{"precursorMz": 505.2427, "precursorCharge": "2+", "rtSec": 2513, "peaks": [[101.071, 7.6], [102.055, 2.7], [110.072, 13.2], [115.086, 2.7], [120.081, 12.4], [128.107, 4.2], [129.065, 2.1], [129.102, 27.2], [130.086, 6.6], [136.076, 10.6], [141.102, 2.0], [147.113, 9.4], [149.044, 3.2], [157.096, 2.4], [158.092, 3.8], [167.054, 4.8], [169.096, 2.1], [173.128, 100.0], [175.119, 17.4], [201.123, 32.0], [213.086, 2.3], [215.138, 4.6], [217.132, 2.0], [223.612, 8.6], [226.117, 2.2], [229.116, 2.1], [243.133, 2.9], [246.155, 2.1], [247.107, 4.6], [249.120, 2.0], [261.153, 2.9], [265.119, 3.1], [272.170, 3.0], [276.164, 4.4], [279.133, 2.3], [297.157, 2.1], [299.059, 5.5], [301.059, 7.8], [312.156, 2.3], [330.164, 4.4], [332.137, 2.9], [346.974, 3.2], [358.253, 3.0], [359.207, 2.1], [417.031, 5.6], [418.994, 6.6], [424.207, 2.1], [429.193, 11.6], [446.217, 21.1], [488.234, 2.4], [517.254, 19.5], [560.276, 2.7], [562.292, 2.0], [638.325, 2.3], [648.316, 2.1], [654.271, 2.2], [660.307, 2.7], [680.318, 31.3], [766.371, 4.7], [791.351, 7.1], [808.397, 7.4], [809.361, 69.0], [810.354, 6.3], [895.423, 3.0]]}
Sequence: TVEYAPC(pam)R
Probability: 75%
Alternative assignments: none in contention
Observed mass: 1008.471 Da
Ions assigned:
y1	175.119
y3	446.217
y4	517.254
y5	680.318
y6	809.361
b2	201.123
b3	330.164
y1-NH3	158.092
y2-NH3	332.137
y3-NH3	429.193
y6-H2O	791.351
b3-H2O	312.156
a2	173.128
int AP-CO	141.102
int AP	169.096
int VE	229.116
imm E	102.055
imm Y	136.076

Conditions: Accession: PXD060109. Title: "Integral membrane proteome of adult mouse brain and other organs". The sample under study is from Mus musculus. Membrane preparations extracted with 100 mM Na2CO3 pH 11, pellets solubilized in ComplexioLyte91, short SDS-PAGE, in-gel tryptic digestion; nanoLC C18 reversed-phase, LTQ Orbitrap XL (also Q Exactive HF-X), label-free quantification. The proteins underwent trypsin digestion.